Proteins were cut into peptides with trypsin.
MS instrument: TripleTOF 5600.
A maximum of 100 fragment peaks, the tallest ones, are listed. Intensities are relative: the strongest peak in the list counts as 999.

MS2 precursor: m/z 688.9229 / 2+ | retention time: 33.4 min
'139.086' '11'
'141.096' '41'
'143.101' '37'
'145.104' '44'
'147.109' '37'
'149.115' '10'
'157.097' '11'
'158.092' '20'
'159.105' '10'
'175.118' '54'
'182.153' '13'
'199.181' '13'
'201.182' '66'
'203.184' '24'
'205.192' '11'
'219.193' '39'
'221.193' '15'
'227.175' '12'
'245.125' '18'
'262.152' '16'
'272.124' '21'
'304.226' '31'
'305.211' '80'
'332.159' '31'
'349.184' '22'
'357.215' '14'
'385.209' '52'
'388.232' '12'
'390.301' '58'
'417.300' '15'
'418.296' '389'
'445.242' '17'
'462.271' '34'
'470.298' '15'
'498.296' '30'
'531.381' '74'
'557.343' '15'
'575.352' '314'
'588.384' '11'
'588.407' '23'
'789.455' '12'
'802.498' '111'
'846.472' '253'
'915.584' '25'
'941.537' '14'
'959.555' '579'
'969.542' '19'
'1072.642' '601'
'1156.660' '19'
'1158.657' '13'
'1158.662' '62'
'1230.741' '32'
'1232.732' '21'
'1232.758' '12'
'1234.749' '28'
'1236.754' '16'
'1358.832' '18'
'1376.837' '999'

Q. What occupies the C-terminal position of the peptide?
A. Residue: arginine (R).

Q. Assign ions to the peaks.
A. y1 +R 175.12, y2 +S 262.15, y3 +S 349.18, y4 +L 462.27, y5 +I 575.35, y7 +VD 789.46, y8 +G 846.47, y9 +I 959.56, b1 +[+304.2054]-I 418.30, b2 +I 531.38, b3 +G 588.41, b5 +VD 802.50, b6 +I 915.58, y1-NH3 158.09, y2-NH3 245.13, y3-NH3 332.16, y4-NH3 445.24, y5-H2O 557.34, y9-H2O 941.54, a1 390.30, prec 1376.84, int(GV) 157.10, int(IL-CO) 199.18, int(IL) 227.18, int(GVD) 272.12, int(IGVD) 385.21, whole tag 305.21

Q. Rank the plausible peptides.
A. [+304.2054]-IIGVDILSSR
Assignment confidence: 99%

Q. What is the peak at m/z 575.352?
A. You are looking at y5 at m/z 575.352, which corresponds to the last 5 residues (ILSSR), charge 1+.

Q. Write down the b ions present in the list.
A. b1, b2, b3, b5 and b6.